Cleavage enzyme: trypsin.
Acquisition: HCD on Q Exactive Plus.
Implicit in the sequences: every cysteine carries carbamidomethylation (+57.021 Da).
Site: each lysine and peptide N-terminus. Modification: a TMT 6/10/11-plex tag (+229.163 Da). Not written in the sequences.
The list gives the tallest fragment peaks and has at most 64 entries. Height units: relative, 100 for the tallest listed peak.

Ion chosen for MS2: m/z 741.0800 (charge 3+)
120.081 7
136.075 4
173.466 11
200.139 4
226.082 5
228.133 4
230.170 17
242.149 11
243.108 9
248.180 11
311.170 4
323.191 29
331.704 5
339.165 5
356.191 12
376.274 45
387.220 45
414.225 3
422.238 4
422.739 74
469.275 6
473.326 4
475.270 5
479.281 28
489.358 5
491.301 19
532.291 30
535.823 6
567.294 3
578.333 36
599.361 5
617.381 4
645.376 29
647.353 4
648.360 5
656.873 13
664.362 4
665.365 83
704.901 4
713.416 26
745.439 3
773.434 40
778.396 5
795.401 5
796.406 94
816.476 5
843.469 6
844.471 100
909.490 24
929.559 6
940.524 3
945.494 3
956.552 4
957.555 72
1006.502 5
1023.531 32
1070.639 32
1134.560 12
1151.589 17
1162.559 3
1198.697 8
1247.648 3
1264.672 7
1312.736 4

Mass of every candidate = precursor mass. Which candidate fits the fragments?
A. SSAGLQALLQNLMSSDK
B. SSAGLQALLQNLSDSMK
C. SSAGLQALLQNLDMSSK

Best fit: A
Match counts for b and y ions: 18 for A, 15 for B and 15 for C.

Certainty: confident
Explained peaks: 200.139 = int. NL-CO | 228.133 = int. NL | 230.170 = cleaved tag | 242.149 = int. LQ | 243.108 = int. QN | 356.191 = int. LQN | 376.274 = y1 | 469.275 = int. LLQN | 475.270 = b3 | 491.301 = y2 | 532.291 = b4 | 567.294 = y8-H2O^2+ | 578.333 = y3 | 617.381 = a5 | 645.376 = b5 | 647.353 = y4-H2O | 665.365 = y4 | 745.439 = a6 | 773.434 = b6 | 778.396 = y5-H2O | 796.406 = y5 | 816.476 = a7 | 844.471 = b7 | 909.490 = y6 | 929.559 = a8 | 940.524 = b8-NH3 | 957.555 = b8 | 1006.502 = y7-NH3 | 1023.531 = y7 | 1070.639 = b9 | 1134.560 = y8-NH3 | 1151.589 = y8 | 1198.697 = b10 | 1247.648 = y9-NH3 | 1264.672 = y9 | 1312.736 = b11